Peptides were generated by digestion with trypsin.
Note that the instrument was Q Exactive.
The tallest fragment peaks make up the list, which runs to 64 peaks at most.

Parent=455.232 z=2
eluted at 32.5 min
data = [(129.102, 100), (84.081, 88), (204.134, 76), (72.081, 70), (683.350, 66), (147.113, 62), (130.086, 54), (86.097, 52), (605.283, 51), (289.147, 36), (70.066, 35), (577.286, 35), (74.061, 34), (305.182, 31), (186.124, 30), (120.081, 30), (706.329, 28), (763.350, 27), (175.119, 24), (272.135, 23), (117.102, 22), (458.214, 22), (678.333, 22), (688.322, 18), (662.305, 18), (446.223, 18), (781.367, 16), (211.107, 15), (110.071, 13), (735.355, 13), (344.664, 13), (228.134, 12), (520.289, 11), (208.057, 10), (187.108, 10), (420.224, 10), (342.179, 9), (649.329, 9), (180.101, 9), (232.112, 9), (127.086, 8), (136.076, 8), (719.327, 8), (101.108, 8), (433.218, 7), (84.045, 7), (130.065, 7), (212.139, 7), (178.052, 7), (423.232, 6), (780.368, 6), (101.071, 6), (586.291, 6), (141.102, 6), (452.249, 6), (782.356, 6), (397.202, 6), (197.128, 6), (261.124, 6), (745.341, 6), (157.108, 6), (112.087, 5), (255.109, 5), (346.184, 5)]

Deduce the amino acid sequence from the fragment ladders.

With a charge of 2+, the precursor at m/z 455.232 amounts to 908.449 Da as a neutral molecule.

y-ion series, C-terminus onward, starting at 19.018 (water plus a proton):
y1 147.113: +128.095 = K
y2 204.134: +57.021 = G
y3 305.182: +101.048 = T
y4 452.249: +147.067 = F
From: last y ion; to: whole peptide (MH+); difference: 457.21 = residues left unassigned

b ions read from the N-terminal end; the starting point is a proton (1.007):
b2 272.135: +271.128 = a gap (could be D + R, in either order)
b3 458.214: +186.079 = W
b4 605.283: +147.069 = F
b5 706.329: +101.046 = T
b6 763.350: +57.021 = G
The gap from the last b ion to the whole peptide (MH+, less water) is 128.10, which corresponds to K

The steps fix (271.128 Da)WFTGK, where a mass stands for residues that they leave open.

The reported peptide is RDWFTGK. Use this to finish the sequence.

271.128 = RD (calculated 271.128)
Its calculated mass is 908.450 Da, and the precursor gives 908.449.

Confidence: 99%
Interpreted peaks: 147.11 = y1; 204.13 = y2; 305.18 = y3; 452.25 = y4; 272.14 = b2; 458.21 = b3; 605.28 = b4; 706.33 = b5; 763.35 = b6; 129.10 = y1-H2O; 130.09 = y1-NH3; 186.12 = y2-H2O; 187.11 = y2-NH3; 255.11 = b2-NH3; 688.32 = b5-H2O; 344.66 = b5-H2O²⁺; 745.34 = b6-H2O; 577.29 = a4; 678.33 = a5; 735.36 = a6; 446.22 = p-H2O²⁺; 74.06 = immonium T; 84.08 = immonium K-NH3; 101.11 = immonium K; 112.09 = immonium R-NH3; 120.08 = immonium F